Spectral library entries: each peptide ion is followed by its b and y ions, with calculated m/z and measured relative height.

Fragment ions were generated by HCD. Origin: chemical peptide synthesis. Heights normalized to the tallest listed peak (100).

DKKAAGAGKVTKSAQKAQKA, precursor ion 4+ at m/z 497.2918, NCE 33
209.126|1% [y4++]
218.150|19% [y2+]
244.129|20% [b2+]
273.174|3% [y5++]
321.682|3% [b7++]
346.208|4% [y3+]
350.193|2% [b8++]
354.208|4% [y10+++]
372.224|5% [b3+]
372.722|5% [y7++]
385.900|5% [b12+++]
387.231|4% [y11+++]
414.240|24% [b9++]
414.910|4% [b13+++]
416.238|10% [y8++]
417.246|15% [y4+]
429.930|9% [y12+++]
438.589|3% [b14+++]
443.261|9% [b4+]
448.937|12% [y13+++]
463.775|11% [b10++]
472.616|3% [y14+++]
480.285|12% [y9++]
491.623|9% [y15+++]
514.298|10% [b5+]
515.302|22% [y16+++]
523.974|6% [b16+++]
530.809|26% [y10++]
538.981|48% [y17+++]
545.341|13% [y5+]
571.320|5% [b6+]
578.346|5% [b12++]
580.343|38% [y11++]
581.679|100% [y18+++]
590.339|6% [b18+++]
633.037|3% [b19+++]
642.357|7% [b7+]
644.391|7% [y12++]
657.380|3% [b14++]
672.902|11% [y13++]
673.399|13% [y6+]
708.420|3% [y14++]
721.410|2% [b15++]
736.931|10% [y15++]
744.436|6% [y7+]
772.449|13% [y16++]
807.968|9% [y17++]
827.473|3% [b9+]
831.468|11% [y8+]
959.563|3% [y9+]
1060.611|2% [y10+]

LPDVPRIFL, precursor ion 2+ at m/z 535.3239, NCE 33
132.102|6% [y1+]
211.144|8% [b2+]
279.170|5% [y2+]
326.171|14% [b3+]
339.700|4% [b6++]
425.239|4% [b4+]
469.777|4% [b8++]
478.782|89% [y8++]
548.355|4% [y4+]
645.408|100% [y5+]
678.393|6% [b6+]
744.477|54% [y6+]
791.477|2% [b7+]
859.504|93% [y7+]
938.546|2% [b8+]
956.556|45% [y8+]

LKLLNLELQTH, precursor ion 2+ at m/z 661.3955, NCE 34
156.077|100% [y1+]
242.186|77% [b2+]
257.124|66% [y2+]
355.270|66% [b3+]
385.183|28% [y3+]
412.766|1% [b7++]
468.354|12% [b4+]
469.308|2% [b8++]
498.267|35% [y4+]
582.397|6% [b5+]
604.854|24% [y10++]
627.310|26% [y5+]
695.481|4% [b6+]
740.394|24% [y6+]
824.524|8% [b7+]
854.437|38% [y7+]
937.608|3% [b8+]
967.521|35% [y8+]
1065.667|4% [b9+]
1080.605|38% [y9+]
1166.714|3% [b10+]
1208.700|2% [y10+]

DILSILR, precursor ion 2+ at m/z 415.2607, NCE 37
175.119|56% [y1+]
229.118|23% [b2+]
288.203|12% [y2+]
342.202|2% [b3+]
401.287|15% [y3+]
488.319|100% [y4+]
601.403|98% [y5+]

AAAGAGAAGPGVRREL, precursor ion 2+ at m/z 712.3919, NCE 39
132.102|2% [y1+]
143.081|100% [b2+]
214.119|24% [b3+]
271.140|71% [b4+]
342.177|14% [b5+]
399.199|35% [b6+]
417.246|18% [y3+]
470.236|15% [b7+]
477.778|9% [y9++]
513.296|8% [y10++]
541.273|5% [b8+]
541.807|10% [y11++]
573.347|4% [y4+]
577.325|8% [y12++]
582.323|17% [b14++]
598.294|2% [b9+]
605.836|22% [y13++]
641.355|32% [y14++]
646.845|22% [b15++]
676.873|17% [y15++]
826.489|7% [y7+]
883.511|10% [y8+]
954.548|12% [y9+]
1007.538|4% [b13+]
1025.585|7% [y10+]
1082.607|16% [y11+]
1153.644|5% [y12+]
1210.665|8% [y13+]
1281.702|5% [y14+]

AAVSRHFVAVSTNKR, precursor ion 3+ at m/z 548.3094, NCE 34
143.081|15% [b2+]
175.119|37% [y1+]
259.656|2% [y4++]
303.172|10% [y5++]
303.214|3% [y2+]
311.675|31% [b6++]
352.706|10% [y6++]
385.209|85% [b7++]
388.225|9% [y7++]
417.257|5% [y3+]
434.743|64% [b8++]
437.759|5% [y8++]
470.262|68% [b9++]
485.283|10% [b5+]
518.305|16% [y4+]
519.796|6% [b10++]
563.312|4% [b11++]
605.337|85% [y5+]
622.342|66% [b6+]
701.389|44% [y12++]
704.405|53% [y6+]
750.923|58% [y13++]
769.410|18% [b7+]
775.442|100% [y7+]
786.442|19% [y14++]
868.479|6% [b8+]
874.510|24% [y8+]
939.516|10% [b9+]

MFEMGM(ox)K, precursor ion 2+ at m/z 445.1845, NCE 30
147.113|13% [y1+]
279.116|29% [b2+]
294.148|9% [y2+]
351.170|30% [y3+]
379.664|6% [y6++]
408.159|10% [b3+]
482.210|51% [y4+]
611.253|85% [y5+]
758.321|100% [y6+]

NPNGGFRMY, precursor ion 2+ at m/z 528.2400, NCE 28
182.081|100% [y1+]
212.103|24% [b2+]
313.122|7% [y2+]
326.146|4% [b3+]
372.183|4% [b7++]
383.167|2% [b4+]
422.692|4% [y7++]
469.223|14% [y3+]
471.219|92% [y8++]
616.291|10% [y4+]
673.313|20% [y5+]
730.334|80% [y6+]
743.358|3% [b7+]
844.377|50% [y7+]
941.430|3% [y8+]

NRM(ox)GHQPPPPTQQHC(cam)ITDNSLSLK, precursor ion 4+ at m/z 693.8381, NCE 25
147.113|2% [y1+]
260.197|1% [y2+]
306.637|4% [b5++]
347.229|2% [y3+]
370.666|79% [b6++]
419.193|14% [b7++]
467.719|3% [b8++]
541.592|2% [b14+++]
594.935|4% [b15+++]
612.267|17% [b5+]
613.640|5% [y16+++]
615.296|1% [b11++]
632.630|1% [b16+++]
644.322|3% [y11++]
645.991|9% [y17+++]
661.388|3% [y6+]
678.342|100% [y18+++]
704.655|2% [b18+++]
740.326|37% [b6+]
743.354|4% [b13++]
838.385|1% [b22+++]
871.431|4% [y15++]
877.463|4% [y8+]
919.957|14% [y16++]
968.483|16% [y17++]
990.547|3% [y9+]
1017.010|44% [y18++]
1150.577|3% [y10+]

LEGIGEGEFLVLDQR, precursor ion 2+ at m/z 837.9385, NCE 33
175.119|9% [y1+]
243.134|45% [b2+]
300.155|79% [b3+]
303.178|93% [y2+]
413.239|3% [b4+]
418.204|18% [y3+]
470.261|2% [b5+]
531.289|35% [y4+]
599.304|2% [b6+]
630.357|29% [y5+]
656.325|1% [b7+]
716.875|1% [y13++]
743.441|24% [y6+]
785.368|4% [b8+]
890.509|36% [y7+]
932.436|2% [b9+]
1019.552|12% [y8+]
1045.520|1% [b10+]
1076.573|63% [y9+]
1144.589|1% [b11+]
1205.616|19% [y10+]
1262.638|100% [y11+]
1375.722|4% [y12+]
1432.743|18% [y13+]
1561.786|1% [y14+]